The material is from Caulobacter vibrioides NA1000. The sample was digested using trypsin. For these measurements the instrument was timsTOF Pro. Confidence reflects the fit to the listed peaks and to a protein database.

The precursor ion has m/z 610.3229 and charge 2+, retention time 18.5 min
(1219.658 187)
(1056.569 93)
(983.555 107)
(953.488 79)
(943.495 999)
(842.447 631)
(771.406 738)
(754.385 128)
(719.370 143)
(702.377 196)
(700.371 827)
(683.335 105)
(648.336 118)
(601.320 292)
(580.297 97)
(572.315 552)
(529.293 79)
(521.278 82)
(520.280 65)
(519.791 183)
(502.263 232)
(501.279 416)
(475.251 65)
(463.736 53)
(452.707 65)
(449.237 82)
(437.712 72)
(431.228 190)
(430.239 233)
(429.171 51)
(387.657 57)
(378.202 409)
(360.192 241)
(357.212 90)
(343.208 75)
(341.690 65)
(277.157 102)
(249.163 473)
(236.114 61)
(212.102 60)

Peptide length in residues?
Its length is 12 residues.

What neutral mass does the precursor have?
Using (m/z − 1.00728) × 2, the mass is 1218.631 Da.

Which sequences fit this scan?
YLTAAQAASAPR, confident

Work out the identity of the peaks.
- 249.163: a2+
- 277.157: b2+
- 341.690: y7-H2O++
- 343.208: y3+
- 357.212: int. LTAA
- 360.192: b3-H2O+
- 378.202: b3+
- 430.239: y4+
- 431.228: b4-H2O+
- 449.237: b4+
- 463.736: y10-NH3++
- 501.279: y5+
- 502.263: b5-H2O+
- 519.791: y11-H2O++
- 520.280: b5+
- 572.315: y6+
- 601.320: parent-H2O++
- 648.336: b6+
- 683.335: y7-NH3+
- 700.371: y7+
- 719.370: b7+
- 754.385: y8-NH3+
- 771.406: y8+
- 842.447: y9+
- 943.495: y10+
- 1056.569: y11+

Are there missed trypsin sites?
It has none.

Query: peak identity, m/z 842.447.
The signal at m/z 842.447 is annotated y9+: the last 9 residues (AAQAASAPR), charge 1+.